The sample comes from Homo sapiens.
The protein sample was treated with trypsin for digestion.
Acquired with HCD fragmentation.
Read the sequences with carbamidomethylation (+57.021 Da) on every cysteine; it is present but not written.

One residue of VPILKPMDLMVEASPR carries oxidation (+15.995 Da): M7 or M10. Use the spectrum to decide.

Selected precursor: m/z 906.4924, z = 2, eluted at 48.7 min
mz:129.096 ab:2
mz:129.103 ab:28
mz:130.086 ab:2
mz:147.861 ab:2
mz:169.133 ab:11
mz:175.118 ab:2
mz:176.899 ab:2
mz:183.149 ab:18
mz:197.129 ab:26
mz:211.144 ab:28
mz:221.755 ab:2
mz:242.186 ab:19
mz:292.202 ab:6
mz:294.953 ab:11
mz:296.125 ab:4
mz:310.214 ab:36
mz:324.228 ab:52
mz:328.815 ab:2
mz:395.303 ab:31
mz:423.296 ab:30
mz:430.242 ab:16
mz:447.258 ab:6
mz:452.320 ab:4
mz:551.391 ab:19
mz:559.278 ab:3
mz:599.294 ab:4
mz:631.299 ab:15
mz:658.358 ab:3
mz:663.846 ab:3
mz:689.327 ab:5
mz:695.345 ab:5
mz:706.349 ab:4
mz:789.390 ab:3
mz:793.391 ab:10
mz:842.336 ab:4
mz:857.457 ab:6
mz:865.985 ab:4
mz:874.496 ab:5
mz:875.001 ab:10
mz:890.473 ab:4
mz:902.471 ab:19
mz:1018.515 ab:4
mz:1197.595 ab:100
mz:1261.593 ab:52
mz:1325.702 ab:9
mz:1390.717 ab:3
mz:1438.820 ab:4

A fit to y7 at 789.390 and y8 at 902.471 is obtained with M7 and not with M10. Modification site M7, peptide VPILKPM(+15.99)DLMVEASPR.

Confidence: almost certain
Peak annotations: 175.118: y1 +R | 430.242: y4 +ASP | 559.278: y5 +E | 658.358: y6 +V | 789.390: y7 +M | 902.471: y8 +L | 1261.593: y11 +PM(+15.99)D | 631.299: y11^2+ | 695.345: y12^2+ +K | 197.129: b2 +VP | 310.214: b3 +I | 423.296: b4 +L | 551.391: b5 +K | 1197.595: y11-CH4SO | 292.202: b3-H2O | 169.133: a2 | 395.303: a4 | 874.496: parent-CH4SO^2+ | 324.228: internal PIL | 452.320: internal PILK | 875.001: parent-CH4SO^2+ M+1